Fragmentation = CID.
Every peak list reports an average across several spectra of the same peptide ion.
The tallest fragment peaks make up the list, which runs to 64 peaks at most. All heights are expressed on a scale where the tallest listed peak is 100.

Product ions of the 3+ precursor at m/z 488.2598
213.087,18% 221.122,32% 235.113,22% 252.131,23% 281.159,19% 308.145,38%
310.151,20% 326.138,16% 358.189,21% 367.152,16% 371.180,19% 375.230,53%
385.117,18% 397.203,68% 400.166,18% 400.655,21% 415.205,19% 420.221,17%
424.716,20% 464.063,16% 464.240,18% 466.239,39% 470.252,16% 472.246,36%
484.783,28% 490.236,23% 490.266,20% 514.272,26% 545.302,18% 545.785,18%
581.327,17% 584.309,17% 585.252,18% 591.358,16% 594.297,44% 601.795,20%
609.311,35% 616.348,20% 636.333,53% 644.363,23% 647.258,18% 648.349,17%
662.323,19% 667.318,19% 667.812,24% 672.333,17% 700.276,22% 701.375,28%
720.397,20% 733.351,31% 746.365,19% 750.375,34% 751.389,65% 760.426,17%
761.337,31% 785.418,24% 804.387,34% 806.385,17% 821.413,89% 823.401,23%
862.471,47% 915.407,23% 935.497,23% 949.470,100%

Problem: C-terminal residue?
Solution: The residue is arginine (R).

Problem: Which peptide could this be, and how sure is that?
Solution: AIETVQANFNTVR
Match confidence: 99%

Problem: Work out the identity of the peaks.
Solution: 949.470 -> y8, 821.413 -> y7, 397.203 -> b4-H2O, 375.230 -> y3, 636.333 -> y5, 466.239 -> y8-H2O++, 472.246 -> y4-NH3, 750.375 -> y6, 804.387 -> y7-NH3, 733.351 -> y6-NH3, 514.272 -> b5, 310.151 -> y5-NH3++, 415.205 -> b4